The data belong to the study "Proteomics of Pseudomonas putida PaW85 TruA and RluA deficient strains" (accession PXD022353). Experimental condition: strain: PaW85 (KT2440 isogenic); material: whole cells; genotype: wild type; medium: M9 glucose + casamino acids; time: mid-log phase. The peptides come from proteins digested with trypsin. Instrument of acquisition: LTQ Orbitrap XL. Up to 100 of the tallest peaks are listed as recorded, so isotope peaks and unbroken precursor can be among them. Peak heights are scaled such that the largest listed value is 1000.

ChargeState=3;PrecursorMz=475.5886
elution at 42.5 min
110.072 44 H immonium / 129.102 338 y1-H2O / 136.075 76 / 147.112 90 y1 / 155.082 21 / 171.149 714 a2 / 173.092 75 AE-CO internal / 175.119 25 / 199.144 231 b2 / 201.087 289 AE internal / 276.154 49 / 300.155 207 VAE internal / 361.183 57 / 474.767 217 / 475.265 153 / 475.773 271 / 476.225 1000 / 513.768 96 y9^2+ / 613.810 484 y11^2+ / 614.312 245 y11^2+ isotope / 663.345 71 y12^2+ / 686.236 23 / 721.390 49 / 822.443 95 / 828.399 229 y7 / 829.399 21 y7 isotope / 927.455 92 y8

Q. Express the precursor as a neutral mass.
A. By the relation M = (m/z − 1.00728) × 3, M is 1423.744 Da.

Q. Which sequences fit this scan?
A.
1. VVAEVVSQ(+0.98)GRHDK | 90%

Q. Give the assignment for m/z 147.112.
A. The peak at m/z 147.112 is the ion y1, which here means the last residue (K), charge 1+.

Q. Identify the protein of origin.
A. Large ribosomal subunit protein bL21 (rplU, Q88Q10), residues 60 to 72.

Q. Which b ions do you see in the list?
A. b2.